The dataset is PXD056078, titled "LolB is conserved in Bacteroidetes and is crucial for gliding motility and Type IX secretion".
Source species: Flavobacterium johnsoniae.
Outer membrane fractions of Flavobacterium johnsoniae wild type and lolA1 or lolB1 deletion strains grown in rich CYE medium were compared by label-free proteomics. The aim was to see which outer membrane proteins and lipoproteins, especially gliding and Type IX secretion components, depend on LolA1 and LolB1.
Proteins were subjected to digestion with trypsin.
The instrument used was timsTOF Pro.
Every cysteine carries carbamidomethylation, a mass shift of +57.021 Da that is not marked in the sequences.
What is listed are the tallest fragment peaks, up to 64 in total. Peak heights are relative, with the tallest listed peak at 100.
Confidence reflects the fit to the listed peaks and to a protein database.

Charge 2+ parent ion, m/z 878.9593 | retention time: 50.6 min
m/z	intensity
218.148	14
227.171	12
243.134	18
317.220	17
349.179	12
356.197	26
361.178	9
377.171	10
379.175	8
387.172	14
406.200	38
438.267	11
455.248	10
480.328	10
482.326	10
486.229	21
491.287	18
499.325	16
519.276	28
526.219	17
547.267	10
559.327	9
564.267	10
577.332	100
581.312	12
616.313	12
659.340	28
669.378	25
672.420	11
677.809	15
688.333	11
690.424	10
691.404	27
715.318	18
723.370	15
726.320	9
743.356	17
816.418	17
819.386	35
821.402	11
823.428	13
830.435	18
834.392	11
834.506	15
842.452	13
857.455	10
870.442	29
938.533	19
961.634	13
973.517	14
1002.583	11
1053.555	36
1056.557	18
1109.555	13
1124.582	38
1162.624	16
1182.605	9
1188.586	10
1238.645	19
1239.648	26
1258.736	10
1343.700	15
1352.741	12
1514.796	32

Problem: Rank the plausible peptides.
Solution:
#1 LEYLNADFTLPYVAK - very high, 99%

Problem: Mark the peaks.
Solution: 577.332 = y5, 406.200 = b3, 1124.582 = y10, 1053.555 = y9, 819.386 = b7, 1514.796 = y13, 870.442 = precursor-NH3++, 519.276 = b4, 1239.648 = y11 iso1, 1238.645 = y11, 938.533 = y8, 491.287 = a4, 243.134 = b2, 317.220 = y3, 218.148 = y2, 690.424 = y6

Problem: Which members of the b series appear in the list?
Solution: b2, b3, b4 and b7.